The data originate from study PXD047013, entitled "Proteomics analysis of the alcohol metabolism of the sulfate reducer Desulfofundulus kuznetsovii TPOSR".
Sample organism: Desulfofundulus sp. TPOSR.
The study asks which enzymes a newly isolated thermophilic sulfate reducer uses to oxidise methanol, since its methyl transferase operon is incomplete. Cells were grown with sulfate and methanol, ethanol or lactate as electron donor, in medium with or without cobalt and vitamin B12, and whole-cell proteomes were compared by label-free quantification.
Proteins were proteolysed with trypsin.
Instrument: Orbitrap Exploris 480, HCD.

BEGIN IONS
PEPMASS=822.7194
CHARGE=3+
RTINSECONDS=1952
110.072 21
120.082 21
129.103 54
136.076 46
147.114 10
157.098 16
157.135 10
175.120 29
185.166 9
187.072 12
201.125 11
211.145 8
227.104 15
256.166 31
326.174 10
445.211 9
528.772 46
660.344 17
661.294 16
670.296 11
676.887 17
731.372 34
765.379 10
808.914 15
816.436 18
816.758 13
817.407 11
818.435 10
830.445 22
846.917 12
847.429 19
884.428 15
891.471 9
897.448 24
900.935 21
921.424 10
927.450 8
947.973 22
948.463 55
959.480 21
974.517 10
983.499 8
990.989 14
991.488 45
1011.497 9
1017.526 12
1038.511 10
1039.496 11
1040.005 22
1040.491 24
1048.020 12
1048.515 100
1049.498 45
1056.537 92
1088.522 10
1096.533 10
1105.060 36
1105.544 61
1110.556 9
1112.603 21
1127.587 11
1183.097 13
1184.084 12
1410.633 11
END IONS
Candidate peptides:
1. EGLYM(ox)IM(ox)HFNAAPEVAQELDR 0.90
Modifications: oxidation on M5 and oxidation on M7 | Calculated mass: 2465.1355 Da | Precursor mass error: +0.3 ppm | Backbone bonds with an ion: 8 of 20 | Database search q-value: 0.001 | From protein: Small ribosomal subunit protein bS6 (rpsF, A0A1M6D3X8) | Position in protein: 57-77
Assignments:
  110.072 immonium H
  120.082 immonium F
  136.076 immonium Y
  175.120 y1
  187.072 b2
  326.174 int. PEV
  445.211 b4-H2O
  528.772 y9++
  660.344 y5
  661.294 b11-H2O++
  670.296 b11++
  731.372 y6
  830.445 y7
  959.480 y8
  1038.511 y9-H2O
  1039.496 y9-NH3
  1056.537 y9
  1110.556 y10-NH3
  1127.587 y10
  1410.633 b12